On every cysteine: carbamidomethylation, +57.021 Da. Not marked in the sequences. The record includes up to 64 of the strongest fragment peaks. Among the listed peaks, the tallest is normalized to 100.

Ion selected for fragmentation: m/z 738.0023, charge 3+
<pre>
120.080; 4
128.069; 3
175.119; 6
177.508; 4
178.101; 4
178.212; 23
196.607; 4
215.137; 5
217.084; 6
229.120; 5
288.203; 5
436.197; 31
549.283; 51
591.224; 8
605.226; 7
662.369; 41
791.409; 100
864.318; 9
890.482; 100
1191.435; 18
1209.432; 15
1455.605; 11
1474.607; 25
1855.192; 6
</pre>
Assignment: CMEGLGTDEDTLVEILCTR
Posterior probability: 0.99
Runners-up: nothing close
Calculated mass: 2210.9858 Da; Share of listed intensity explained: 80%; Backbone bonds with an ion: 9 of 18; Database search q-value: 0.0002; Protein match: Annexin (LOC113501989, A0A7E5WFF1); Position in protein: 99-117; Taxon: Trichoplusia ni; Measured neutral mass: 2210.985 Da; Residues whose order the peaks leave open: C1-L5, G6-D8, E9-T11, C17-T18
Interpreted peaks:
<pre>
120.080; 4 none
128.069; 3 none
175.119; 6 y1
177.508; 4 none
178.101; 4 none
178.212; 23 none
196.607; 4 none
215.137; 5 int. TL
217.084; 6 int. TD
229.120; 5 int. VE
288.203; 5 none
436.197; 31 y3
549.283; 51 y4
591.224; 8 b5
605.226; 7 none
662.369; 41 y5
791.409; 100 y6
864.318; 9 b8
890.482; 100 y7
1191.435; 18 b11-H2O
1209.432; 15 b11
1455.605; 11 none
1474.607; 25 none
1855.192; 6 none
</pre>

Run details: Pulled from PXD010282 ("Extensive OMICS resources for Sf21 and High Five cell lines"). Species listed for the study: Spodoptera frugiperda and Trichoplusia ni. Sample conditions: strain: High Five; material: cells; extract: tryptic peptides, high pH reversed-phase prefractionated; method: MaxQuant Andromeda peak list, HCD FTMS. Protease for the digest: trypsin. Fragment peaks have been charge-reduced to 1+ wherever their charge could be determined.